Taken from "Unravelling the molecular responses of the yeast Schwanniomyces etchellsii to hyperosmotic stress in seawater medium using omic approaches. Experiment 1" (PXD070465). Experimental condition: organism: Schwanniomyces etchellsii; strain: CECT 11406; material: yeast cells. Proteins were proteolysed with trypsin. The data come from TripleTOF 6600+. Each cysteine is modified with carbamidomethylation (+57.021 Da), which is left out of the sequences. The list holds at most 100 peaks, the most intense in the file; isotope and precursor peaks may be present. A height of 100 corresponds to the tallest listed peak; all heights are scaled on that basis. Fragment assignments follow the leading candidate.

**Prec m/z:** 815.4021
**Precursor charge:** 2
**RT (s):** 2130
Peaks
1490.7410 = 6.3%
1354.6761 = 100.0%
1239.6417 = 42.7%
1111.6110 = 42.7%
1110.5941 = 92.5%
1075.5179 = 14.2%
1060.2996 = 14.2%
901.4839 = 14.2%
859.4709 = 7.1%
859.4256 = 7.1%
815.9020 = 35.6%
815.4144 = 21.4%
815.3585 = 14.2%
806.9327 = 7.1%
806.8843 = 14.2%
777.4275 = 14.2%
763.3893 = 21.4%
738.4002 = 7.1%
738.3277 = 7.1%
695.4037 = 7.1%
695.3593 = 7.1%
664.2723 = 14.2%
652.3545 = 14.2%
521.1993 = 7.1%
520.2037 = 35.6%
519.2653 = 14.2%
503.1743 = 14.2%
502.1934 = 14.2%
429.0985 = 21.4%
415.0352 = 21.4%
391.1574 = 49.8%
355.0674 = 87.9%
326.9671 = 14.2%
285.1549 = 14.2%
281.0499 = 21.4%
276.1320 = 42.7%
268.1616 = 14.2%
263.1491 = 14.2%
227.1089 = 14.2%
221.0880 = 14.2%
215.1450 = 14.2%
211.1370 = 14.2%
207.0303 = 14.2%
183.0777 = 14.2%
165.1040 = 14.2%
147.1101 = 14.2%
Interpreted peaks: 147.11 y1, 276.13 b2, 391.16 b3, 502.19 b4-H2O, 503.17 b4-NH3, 520.20 b4, 652.35 y5, 806.88 precursor-NH3(2+), 1110.59 y9, 1239.64 y10, 1354.68 y11
Putative peptide: FQDEPLTFWAFTK
Estimated confidence: 90%
Precursor mass error: +1.3 ppm | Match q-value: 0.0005 | Order not shown by the fragments: F1-Q2, P5-F8, W9-T12